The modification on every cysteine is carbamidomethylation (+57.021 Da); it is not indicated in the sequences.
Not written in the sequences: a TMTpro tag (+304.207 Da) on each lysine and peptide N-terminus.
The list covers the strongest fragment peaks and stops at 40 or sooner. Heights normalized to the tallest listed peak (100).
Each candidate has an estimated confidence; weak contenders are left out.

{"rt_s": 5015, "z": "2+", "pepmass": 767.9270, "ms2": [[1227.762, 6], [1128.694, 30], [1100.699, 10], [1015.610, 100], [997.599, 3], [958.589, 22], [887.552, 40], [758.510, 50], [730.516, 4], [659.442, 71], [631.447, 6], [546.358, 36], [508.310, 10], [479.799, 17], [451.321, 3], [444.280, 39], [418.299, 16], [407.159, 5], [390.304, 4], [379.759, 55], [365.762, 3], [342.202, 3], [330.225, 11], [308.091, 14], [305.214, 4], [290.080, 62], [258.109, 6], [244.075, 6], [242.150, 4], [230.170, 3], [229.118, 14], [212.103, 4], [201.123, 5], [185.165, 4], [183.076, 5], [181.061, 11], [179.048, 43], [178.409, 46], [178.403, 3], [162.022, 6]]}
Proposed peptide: LQLVEAGLVEC
Estimated probability: 0.99
Elemental formula: C61[13C]7H116N14[15N]2O21S | Calculated mass: 1533.8397 Da | Error: -0.2 ppm | Explained intensity: 71% | Backbone bonds with an ion: 10 of 10 | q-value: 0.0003 | Taxon: Homo sapiens | Neutral mass: 1533.839 Da | Order not fixed by the main ion series: none
Ions assigned:
y1	179.05
y2	308.09
y3	407.16
b1	418.30
b2	546.36
b3	659.44
b4	758.51
b5	887.55
b6	958.59
b7	1015.61
b8	1128.69
b9	1227.76
y2-H2O	290.08
b7-H2O	997.60
a1	390.30
a3	631.45
a4	730.52
a8	1100.70
internal VE-CO	201.12
internal VE	229.12
internal QL	242.15
internal EAG	258.11
internal LVE	342.20
tag ion	305.21

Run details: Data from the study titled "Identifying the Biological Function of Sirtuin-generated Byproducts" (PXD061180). The sample comes from Homo sapiens. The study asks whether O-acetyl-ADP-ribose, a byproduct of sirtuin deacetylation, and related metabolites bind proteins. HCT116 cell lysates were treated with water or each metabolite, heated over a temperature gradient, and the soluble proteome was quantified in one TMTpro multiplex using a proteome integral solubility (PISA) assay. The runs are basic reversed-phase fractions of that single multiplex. Recorded for this sample: strain: HCT116; material: cell lysate; extract: soluble fraction after 48-58 °C heat gradient; multiplexed treatments: water control, O-acetyl-ADP-ribose, ADP-ribose, nicotinamide, NAD, AMP (1 mM each). Protease used: trypsin. Precursors were fragmented using HCD; instrument: Orbitrap Fusion Lumos.